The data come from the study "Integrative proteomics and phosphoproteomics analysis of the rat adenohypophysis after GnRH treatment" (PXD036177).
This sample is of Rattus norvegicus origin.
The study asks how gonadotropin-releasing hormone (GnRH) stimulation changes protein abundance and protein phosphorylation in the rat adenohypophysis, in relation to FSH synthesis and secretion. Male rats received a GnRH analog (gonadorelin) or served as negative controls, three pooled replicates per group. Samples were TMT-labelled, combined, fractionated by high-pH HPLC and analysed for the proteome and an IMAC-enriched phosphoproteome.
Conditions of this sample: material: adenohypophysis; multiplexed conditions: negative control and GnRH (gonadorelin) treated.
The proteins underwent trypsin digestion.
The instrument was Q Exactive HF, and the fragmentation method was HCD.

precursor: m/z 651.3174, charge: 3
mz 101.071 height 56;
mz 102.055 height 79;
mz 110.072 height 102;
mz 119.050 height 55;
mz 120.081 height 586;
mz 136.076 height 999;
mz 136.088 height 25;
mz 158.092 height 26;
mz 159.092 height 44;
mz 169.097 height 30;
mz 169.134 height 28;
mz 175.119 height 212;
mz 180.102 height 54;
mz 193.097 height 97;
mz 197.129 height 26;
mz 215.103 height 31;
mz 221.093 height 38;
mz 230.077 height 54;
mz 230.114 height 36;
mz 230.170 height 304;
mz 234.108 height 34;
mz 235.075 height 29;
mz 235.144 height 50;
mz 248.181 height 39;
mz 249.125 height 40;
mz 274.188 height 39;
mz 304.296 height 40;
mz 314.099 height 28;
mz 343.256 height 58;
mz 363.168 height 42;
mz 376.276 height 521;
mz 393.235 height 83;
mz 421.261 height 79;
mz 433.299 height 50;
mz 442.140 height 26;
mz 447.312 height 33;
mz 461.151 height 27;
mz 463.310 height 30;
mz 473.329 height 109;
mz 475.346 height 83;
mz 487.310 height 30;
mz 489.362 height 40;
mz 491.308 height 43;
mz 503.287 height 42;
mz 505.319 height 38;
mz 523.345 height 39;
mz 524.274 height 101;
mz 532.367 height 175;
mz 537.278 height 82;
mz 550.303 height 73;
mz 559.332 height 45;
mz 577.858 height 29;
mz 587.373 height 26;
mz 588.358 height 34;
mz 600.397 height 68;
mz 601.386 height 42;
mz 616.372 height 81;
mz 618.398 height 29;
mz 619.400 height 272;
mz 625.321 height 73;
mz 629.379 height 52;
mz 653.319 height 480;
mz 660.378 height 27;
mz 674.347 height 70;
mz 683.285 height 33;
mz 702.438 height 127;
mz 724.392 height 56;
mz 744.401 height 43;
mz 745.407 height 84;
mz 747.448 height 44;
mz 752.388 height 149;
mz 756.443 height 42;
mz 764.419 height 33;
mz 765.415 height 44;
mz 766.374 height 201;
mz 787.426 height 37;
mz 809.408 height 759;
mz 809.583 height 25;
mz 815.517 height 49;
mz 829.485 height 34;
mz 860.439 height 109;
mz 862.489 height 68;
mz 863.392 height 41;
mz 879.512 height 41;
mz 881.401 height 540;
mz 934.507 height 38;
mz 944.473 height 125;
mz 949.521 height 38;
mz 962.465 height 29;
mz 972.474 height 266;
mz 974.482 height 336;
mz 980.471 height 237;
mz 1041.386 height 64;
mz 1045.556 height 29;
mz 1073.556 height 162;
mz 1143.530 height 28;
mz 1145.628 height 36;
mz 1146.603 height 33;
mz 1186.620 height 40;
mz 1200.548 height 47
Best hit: [TMT6plex]-YMEVGYVDDTEFVR 65% or [TMT6plex]-FM[Oxidation]EVGYVDDTEFVR 30%
The evidence is split between these peptides.
Neutral mass: 1950.930 Da
Assigned peaks (top candidate):
immonium E: 102.055
immonium F: 120.081
immonium Y: 136.076
y1-NH3: 158.092
y1: 175.119
int. GY-CO: 193.097
int. VD: 215.103
int. GY: 221.093
whole tag: 230.170
y2: 274.188
b1: 393.235
y3: 421.261
int. DDTE: 461.151
b2: 524.274
y4: 550.303
a3: 625.321
b3: 653.319
a4: 724.392
b4: 752.388
y6: 766.374
b5: 809.408
y7-H2O: 863.392
y7: 881.401
a6: 944.473
y8-H2O: 962.465
b6: 972.474
y8: 980.471
y9: 1143.530
y10: 1200.548